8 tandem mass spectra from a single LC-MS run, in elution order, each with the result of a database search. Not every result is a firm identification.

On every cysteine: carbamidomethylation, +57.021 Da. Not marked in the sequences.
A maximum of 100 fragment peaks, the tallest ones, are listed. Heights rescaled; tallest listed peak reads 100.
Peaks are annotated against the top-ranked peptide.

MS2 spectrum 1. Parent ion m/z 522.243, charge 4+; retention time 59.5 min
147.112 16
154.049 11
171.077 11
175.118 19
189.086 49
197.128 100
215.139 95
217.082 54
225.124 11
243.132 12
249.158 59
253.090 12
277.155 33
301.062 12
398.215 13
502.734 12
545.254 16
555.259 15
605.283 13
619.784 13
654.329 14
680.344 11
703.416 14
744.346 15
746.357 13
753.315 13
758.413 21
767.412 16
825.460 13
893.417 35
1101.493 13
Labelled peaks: 147.112 y1 +K; 398.215 y3 +NH; 545.254 y4 +M[+15.9949]; 744.346 y6 +AQ; 1101.493 y9 +DEL; 619.784 y10(2+) +H; 243.132 b2 +EL; 680.344 y6-64; 225.124 b2-18; 215.139 a2
Candidate: ELSEEFIHDELAQM[+15.9949]NHK
ID confidence: highly likely, 90%
Observed mass: 2084.943 Da | Residues the ladder does not order: E1-L2, S3-I7, D9-L11, A12-Q13, N15-H16

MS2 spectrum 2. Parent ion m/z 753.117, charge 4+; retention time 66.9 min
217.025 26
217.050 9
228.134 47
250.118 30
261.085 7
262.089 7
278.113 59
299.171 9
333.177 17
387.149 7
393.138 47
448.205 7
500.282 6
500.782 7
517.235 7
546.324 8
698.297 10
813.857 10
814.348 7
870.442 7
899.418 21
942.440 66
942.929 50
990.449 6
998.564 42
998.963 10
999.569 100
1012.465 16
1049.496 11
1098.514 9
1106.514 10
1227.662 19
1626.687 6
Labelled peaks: 333.177 y3 +ADK; 448.205 y4 +D; 698.297 y6 +SY; 1012.465 y9 +GKE; 813.857 y14(2+); 942.440 y17(2+) +SGI; 998.963 y18(2+) +L; 1049.496 y19(2+) +T; 1106.514 y20(2+) +N; 228.134 b2 +NL; 299.171 b3 +A; 990.449 y18-17(2+); 387.149 internal QEE
Candidate: NLAQEELNTLSGINEENKGKESYDADK
ID confidence: highly likely, 90%
Observed mass: 3008.439 Da | Residues the ladder does not order: N1-L2, Q4-L7, S11-I13, N14-K18, G19-E21, S22-Y23, A25-K27

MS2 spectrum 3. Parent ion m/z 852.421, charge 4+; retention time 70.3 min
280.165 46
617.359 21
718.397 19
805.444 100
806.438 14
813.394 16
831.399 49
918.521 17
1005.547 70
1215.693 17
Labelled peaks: 617.359 y6; 718.397 y7 +T; 805.444 y8 +S; 918.521 y9 +L; 1005.547 y10 +S; 1215.693 y12 +PI
Candidate: AQQSSSSQSNNNQPPKFEMTPISLSTAQTVAK
ID confidence: about even, 60%
Observed mass: 3405.655 Da

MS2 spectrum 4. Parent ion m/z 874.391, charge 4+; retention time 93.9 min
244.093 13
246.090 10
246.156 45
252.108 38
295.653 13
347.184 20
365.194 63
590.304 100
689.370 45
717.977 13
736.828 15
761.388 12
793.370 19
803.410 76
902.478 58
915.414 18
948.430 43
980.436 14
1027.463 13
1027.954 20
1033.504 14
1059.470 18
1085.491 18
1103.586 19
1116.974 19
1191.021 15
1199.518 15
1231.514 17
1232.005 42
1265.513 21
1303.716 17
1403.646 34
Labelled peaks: 246.156 y2 +AR; 736.828 y13(2+); 793.370 y14(2+) +L; 980.436 y17(2+) +MNE; 1059.470 y19(2+) +GT; 1116.974 y20(2+) +D; 1231.514 y22(2+) +ND; 252.108 b2 +HN; 365.194 b3 +L; 590.304 b5 +PQ; 295.653 b5(2+); 689.370 b6 +V; 803.410 b7 +N; 902.478 b8 +V; 1033.504 b9 +M; 948.430 y17-64(2+); 1027.463 y19-64(2+); 1199.518 y22-64(2+); 347.184 b3-18; 244.093 internal NE; 246.090 internal MN
Candidate: HNLPQVNVMNDDGTMNELAGEFAGM[+15.9949]DRFEAR
ID confidence: highly likely, 90%
Observed mass: 3493.535 Da | Residues the ladder does not order: H1-N2, P4-Q5, N10-D11, G13-T14, M15-E17, A19-E29, A30-R31

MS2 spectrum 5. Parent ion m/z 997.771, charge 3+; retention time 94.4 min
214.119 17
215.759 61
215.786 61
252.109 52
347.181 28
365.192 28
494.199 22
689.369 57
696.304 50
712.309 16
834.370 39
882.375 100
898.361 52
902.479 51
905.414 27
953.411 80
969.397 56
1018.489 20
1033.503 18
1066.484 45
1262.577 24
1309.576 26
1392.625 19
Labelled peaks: 696.304 y6; 882.375 y8 +GE; 953.411 y9 +A; 1066.484 y10 +L; 1309.576 y12 +NE; 252.109 b2 +HN; 365.192 b3 +L; 689.369 b6 +PQV; 902.479 b8 +NV; 1033.503 b9 +M; 1262.577 b11 +ND; 347.181 b3-18; 214.119 internal VN
Candidate: HNLPQVNVMNDDGTM[+15.9949]NELAGEFAGMDR
ID confidence: highly likely, 85%
Observed mass: 2990.291 Da | Residues the ladder does not order: H1-N2, P4-V6, N7-V8, N10-D11, D12-M15, N16-E17, G20-E21, F22-R27

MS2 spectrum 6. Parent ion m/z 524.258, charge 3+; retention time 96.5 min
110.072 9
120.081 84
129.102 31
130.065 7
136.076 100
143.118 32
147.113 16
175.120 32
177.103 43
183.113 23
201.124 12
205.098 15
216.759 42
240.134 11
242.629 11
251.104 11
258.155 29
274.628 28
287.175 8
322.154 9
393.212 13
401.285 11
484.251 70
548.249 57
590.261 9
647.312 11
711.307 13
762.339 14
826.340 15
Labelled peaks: 175.120 y1 +R; 322.154 y2 +M[+15.9949]; 548.249 y4 +PE; 274.628 y4(2+); 711.307 y5 +Y; 826.340 y6 +D; 205.098 b2 +GF; 258.155 y2-64; 484.251 y4-64; 242.629 y4-64(2+); 647.312 y5-64; 762.339 y6-64; 177.103 a2; 183.113 internal LS-18; 201.124 internal LS; 120.081 imm. F; 136.076 imm. Y
Candidate: GFLSGLGIDYPEM[+15.9949]R
ID confidence: highly likely, 90%
Observed mass: 1569.752 Da | Residues the ladder does not order: G1-F2, L3-I8, P11-E12

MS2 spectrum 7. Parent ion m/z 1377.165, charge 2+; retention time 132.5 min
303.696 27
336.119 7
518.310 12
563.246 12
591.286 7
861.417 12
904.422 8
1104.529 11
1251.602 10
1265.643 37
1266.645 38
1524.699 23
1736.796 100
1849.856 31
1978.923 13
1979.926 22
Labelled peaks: 591.286 y4; 861.417 y7 +GNV; 1104.529 y10 +GSV; 1251.602 y11 +F; 1524.699 y13 +SW; 1736.796 y15 +PD; 1849.856 y16 +L; 1978.923 y17 +E; 904.422 b8; 336.119 internal DGY; 1979.926 y17 isotope
Candidate: IVDGYQVELPDSWFGSVGNVWETR
ID confidence: highly likely, 90%
Observed mass: 2752.315 Da | Residues the ladder does not order: I1-V7, P10-D11, S12-W13, G15-V17, G18-V20, W21-R24

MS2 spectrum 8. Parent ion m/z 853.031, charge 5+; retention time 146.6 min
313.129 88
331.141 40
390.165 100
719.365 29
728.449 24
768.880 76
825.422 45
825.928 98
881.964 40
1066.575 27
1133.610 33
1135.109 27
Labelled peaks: 768.880 y14(2+); 825.422 y15(2+) +I; 881.964 y16(2+) +I; 331.141 b3 +GSW; 313.129 b3-18; 390.165 internal PYE
Candidate: GSWIGEAIDSFLKQETSFPYEIIIVDDASTDHSVHIIK
ID confidence: about even, 60%
Observed mass: 4260.119 Da

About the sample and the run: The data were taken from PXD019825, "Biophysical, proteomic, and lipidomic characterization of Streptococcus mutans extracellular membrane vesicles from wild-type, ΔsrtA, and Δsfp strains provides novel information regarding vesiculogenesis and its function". The material is from Streptococcus mutans serotype C. Experimental condition: material: cytoplasmic membrane; medium: Terleckyj defined medium; genotype: srtA deletion. Digest: trypsin. The data come from Q Exactive HF.